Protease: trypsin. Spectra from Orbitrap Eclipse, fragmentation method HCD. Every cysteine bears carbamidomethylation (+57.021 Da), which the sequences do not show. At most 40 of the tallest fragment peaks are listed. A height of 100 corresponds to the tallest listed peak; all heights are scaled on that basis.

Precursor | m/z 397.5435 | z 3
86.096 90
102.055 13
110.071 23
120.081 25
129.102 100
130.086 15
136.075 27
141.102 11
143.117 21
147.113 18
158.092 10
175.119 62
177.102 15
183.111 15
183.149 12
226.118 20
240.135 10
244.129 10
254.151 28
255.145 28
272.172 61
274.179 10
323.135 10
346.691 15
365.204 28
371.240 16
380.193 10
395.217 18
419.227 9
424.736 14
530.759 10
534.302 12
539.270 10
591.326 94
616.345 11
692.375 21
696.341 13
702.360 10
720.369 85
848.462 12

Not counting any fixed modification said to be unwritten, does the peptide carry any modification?
No modifications to list.

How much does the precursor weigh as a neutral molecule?
From (m/z − 1.00728) × 3 we get 1189.609 Da.

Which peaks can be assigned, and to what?
175.12: y1 +R | 272.17: y2 +P | 371.24: y3 +V | 534.30: y4 +Y | 591.33: y5 +G | 720.37: y6 +E | 848.46: y7 +K | 424.74: y7²⁺ | 539.27: y9²⁺ +ND | 158.09: y1-NH3 | 255.15: y2-NH3 | 702.36: y6-H2O | 530.76: y9-NH3²⁺ | 244.13: internal DK | 86.10: Imm-L/I | 102.06: Imm-E | 136.08: Imm-Y

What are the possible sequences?
LNDKEGYVPR
Match confidence: 99%

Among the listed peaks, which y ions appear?
y1, y2, y3, y4, y5, y6, y7 and y9.

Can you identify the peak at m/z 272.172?
m/z 272.172 is due to y2, that is, the last 2 residues (PR), charge 1+.

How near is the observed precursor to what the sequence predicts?
Theoretical m/z 397.5437; mass error -0.4 ppm.

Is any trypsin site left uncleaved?
Missed after K4; count 1.